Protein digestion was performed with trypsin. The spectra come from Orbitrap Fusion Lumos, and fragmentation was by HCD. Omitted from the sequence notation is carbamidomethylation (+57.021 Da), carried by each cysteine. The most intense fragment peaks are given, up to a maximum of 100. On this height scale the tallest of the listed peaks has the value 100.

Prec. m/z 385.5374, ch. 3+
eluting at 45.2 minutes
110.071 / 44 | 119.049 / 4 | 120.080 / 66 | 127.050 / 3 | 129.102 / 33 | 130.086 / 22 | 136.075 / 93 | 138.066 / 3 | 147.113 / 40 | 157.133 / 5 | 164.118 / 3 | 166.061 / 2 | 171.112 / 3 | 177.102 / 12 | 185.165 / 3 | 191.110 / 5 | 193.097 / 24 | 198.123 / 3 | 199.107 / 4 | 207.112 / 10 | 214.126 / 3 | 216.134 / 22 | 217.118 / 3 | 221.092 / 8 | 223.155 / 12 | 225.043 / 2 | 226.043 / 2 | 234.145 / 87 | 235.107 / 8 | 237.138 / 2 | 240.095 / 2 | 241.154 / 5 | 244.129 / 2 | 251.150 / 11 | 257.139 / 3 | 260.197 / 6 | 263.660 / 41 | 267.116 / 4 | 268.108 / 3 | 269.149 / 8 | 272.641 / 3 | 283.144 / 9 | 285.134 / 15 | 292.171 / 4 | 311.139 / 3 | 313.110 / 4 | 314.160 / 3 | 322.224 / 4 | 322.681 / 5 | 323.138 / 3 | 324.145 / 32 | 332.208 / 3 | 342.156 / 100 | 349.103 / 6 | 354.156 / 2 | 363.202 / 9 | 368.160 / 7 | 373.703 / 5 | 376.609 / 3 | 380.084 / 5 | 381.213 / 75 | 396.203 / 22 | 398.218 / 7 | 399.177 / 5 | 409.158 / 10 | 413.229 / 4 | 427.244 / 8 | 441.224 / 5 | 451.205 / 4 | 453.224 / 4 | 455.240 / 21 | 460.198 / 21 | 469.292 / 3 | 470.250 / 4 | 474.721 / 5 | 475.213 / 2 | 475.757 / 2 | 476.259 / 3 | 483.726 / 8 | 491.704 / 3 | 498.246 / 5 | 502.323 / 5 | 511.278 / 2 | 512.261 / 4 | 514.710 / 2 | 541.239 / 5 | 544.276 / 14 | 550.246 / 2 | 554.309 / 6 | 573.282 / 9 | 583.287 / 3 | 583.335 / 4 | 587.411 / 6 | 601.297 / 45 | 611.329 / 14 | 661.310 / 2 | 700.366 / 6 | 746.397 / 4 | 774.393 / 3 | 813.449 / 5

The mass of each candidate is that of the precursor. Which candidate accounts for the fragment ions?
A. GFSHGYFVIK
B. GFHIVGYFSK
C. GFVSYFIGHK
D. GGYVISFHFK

The answer is B, GFHIVGYFSK. Match counts for b and y ions: 3 for A, 15 for B, 2 for C and 1 for D.

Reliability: high
Peak assignments: 110.071 (imm(H)); 120.080 (imm(F)); 129.102 (y1-H2O); 130.086 (y1-NH3); 136.075 (imm(Y)); 147.113 (y1); 177.102 (a2); 191.110 (y3^2+); 193.097 (internal GY-CO); 207.112 (internal FS-CO); 216.134 (y2-H2O); 217.118 (y2-NH3); 221.092 (internal GY); 223.155 (internal HI-CO); 234.145 (y2); 235.107 (internal FS); 251.150 (internal HI); 257.139 (internal FH-CO); 272.641 (y4^2+); 283.144 (internal YF-CO); 285.134 (internal FH); 311.139 (internal YF); 314.160 (a3); 324.145 (b3-H2O); 342.156 (b3); 363.202 (y3-H2O); 368.160 (internal GYF); 381.213 (y3); 398.218 (internal FHI); 427.244 (a4); 455.240 (b4); 475.757 (y8^2+); 544.276 (y4); 554.309 (b5); 583.287 (y5-H2O); 583.335 (a6); 601.297 (y5); 611.329 (b6); 700.366 (y6); 746.397 (a7); 774.393 (b7); 813.449 (y7)